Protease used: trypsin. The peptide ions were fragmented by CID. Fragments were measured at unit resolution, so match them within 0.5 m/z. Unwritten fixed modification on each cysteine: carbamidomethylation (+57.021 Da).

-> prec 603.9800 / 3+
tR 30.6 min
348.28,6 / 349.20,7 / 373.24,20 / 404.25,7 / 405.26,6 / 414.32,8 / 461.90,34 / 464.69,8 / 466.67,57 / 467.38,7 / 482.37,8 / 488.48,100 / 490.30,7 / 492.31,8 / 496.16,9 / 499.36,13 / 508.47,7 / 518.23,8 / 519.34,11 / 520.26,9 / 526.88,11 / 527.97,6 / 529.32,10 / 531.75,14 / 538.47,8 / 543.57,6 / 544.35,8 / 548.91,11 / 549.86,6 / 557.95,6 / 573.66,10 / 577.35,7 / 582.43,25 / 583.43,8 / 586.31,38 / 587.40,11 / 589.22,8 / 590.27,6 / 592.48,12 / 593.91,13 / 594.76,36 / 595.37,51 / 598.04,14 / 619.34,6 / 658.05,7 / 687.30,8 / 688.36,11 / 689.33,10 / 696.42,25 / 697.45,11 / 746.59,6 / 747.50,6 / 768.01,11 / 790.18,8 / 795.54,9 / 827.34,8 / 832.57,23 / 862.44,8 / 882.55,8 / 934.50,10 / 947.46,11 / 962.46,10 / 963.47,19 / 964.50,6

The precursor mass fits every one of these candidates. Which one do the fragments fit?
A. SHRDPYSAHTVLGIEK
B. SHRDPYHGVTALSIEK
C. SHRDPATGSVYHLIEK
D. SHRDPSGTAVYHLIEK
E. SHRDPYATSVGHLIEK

Candidate E.

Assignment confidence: very strong, 99%
Fragment annotation: 696.42: y(6), 795.54: y(7), 882.55: y(8), 492.31: y(9)^2, 658.05: y(12)^2, 862.44: y(15)^2, 496.16: b(4), 827.34: b(7), 414.32: b(7)^2, 464.69: b(8)^2, 508.47: b(9)^2, 557.95: b(10)^2, 586.31: b(11)^2, 768.01: b(14)^2, 832.57: b(15)^2, 499.36: b(9)-H2O^2, 548.91: b(10)-H2O^2, 598.04: prec-H2O^3, 697.45: y(6) iso1